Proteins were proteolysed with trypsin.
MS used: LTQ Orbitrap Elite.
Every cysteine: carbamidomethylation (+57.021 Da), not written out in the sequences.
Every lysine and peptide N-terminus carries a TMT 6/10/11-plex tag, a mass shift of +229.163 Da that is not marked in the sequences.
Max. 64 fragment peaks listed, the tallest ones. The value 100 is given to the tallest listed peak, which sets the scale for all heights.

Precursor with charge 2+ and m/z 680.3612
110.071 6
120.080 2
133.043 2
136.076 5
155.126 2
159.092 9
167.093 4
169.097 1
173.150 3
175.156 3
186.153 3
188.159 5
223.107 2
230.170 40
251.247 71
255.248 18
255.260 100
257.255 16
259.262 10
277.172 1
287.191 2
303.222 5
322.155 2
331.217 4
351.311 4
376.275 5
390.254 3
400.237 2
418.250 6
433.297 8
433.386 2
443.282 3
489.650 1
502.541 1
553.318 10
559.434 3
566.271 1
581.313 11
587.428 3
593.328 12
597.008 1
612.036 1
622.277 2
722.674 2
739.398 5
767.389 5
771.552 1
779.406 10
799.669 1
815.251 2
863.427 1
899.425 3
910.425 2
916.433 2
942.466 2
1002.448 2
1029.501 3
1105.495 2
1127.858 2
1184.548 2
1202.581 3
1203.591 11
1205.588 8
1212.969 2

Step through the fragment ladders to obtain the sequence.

Precursor m/z 680.3612, charge 2+, neutral mass 1358.708 Da.

y series read C-terminus first; origin at water plus a proton (19.018):
y1 376.275: +357.257 = K(+229.16)
y2 433.297: +57.022 = G
y3 593.328: +160.031 = C(+57.02)
y4 779.406: +186.078 = W
y5 942.466: +163.060 = Y
y6 1029.501: +87.035 = S
MH+ - last y ion: 330.21 = T with the terminal +229.16

b ladder, read from the N-terminal end, beginning with a proton (1.007):
b1 331.217: +330.210 = T with the terminal +229.16
b2 418.250: +87.033 = S
b3 581.313: +163.063 = Y
b4 767.389: +186.076 = W
Interval from the last b ion to the full peptide (MH+ less H2O): 574.32 = a gap that this step does not resolve

Match: TSYWCGK, calculated mass 1358.706 Da.

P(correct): 99%
Identified fragments: y1 = 376.275, y2 = 433.297, y3 = 593.328, y4 = 779.406, y5 = 942.466, y6 = 1029.501, b1 = 331.217, b2 = 418.250, b3 = 581.313, b4 = 767.389, b2-H2O = 400.237, a1 = 303.222, a2 = 390.254, a3 = 553.318, a4 = 739.398, immonium C(cam) = 133.043, immonium Y = 136.076, immonium W = 159.092, intact tag = 230.170